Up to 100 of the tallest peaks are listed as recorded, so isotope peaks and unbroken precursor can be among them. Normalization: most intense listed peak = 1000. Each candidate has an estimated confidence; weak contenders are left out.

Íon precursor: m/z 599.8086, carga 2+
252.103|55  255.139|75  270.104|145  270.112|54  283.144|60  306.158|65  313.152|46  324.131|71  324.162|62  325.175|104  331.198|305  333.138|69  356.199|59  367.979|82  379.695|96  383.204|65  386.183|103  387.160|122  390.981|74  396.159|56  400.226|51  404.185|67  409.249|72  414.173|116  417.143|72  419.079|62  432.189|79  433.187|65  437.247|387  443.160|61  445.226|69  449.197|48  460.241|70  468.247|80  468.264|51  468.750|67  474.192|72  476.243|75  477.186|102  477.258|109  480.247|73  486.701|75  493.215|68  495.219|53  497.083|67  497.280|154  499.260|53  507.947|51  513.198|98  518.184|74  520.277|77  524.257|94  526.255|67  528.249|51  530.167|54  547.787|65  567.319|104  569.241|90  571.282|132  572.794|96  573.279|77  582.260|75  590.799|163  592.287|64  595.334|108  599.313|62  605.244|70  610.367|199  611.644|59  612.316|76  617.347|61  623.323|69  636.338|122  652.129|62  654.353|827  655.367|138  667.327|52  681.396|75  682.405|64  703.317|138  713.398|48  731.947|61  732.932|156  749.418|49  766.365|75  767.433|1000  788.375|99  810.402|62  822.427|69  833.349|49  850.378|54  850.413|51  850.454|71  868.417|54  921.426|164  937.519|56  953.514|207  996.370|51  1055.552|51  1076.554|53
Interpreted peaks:
* 331.198 = y3
* 468.264 = y4
* 567.319 = y5
* 654.353 = y6
* 767.433 = y7
* 953.514 = y8
* 477.258 = y8²⁺
* 432.189 = b4
* 868.417 = b8
* 636.338 = y6-H2O
* 749.418 = y7-H2O
* 547.787 = y10-NH3²⁺
* 414.173 = b4-H2O
* 850.413 = b8-H2O
* 590.799 = precursor-H2O²⁺
* 324.162 = int. SVH
* 437.247 = int. LSVH
Assignment: SGTWLSVHPSK - 99%
Monoisotopic mass: 1197.6142 Da; Precursor mass error: -9.6 ppm; Cleavages seen: 6 of 10; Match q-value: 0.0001; Protein match: Sushi domain containing 2 (SUSD2, F1MSE7); Species: Bos taurus; Order taken from the database: S1-T3, P9-K11
Looks chimeric with: GPDTM(ox)ALPQPR, 2+, precursor 599.79. Ions: y3 400.226, y4 497.280, y5 610.367, y6 681.396

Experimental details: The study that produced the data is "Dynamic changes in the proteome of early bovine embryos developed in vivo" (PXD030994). Organism: Bos taurus. enzyme=trypsin. MS used: timsTOF Pro.